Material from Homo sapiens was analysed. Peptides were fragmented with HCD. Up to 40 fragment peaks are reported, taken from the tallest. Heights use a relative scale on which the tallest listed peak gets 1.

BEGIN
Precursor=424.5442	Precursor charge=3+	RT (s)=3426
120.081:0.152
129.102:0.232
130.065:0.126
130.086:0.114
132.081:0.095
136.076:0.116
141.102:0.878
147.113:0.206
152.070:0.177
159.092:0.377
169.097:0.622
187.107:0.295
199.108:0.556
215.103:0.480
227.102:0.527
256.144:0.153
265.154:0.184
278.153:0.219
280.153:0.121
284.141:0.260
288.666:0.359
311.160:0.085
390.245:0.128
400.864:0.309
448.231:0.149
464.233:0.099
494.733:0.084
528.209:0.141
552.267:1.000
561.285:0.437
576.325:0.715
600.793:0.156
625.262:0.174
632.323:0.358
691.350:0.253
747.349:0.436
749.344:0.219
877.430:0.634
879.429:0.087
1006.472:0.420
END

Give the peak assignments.
129.102 = y1-H2O, 130.086 = y1-NH3, 141.102 = a2, 147.113 = y1, 159.092 = imm W, 169.097 = b2, 199.108 = int PE-CO, 227.102 = int PE, 280.153 = y4-NH3 2+, 288.666 = y4 2+, 390.245 = y3, 400.864 = y9 3+, 494.733 = y7-H2O 2+, 528.209 = int PEWD, 552.267 = y8 2+, 576.325 = y4, 600.793 = y9 2+, 625.262 = int PPEWD, 691.350 = y5, 877.430 = y6, 1006.472 = y7

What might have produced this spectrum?
APPEWDWRSK - 99%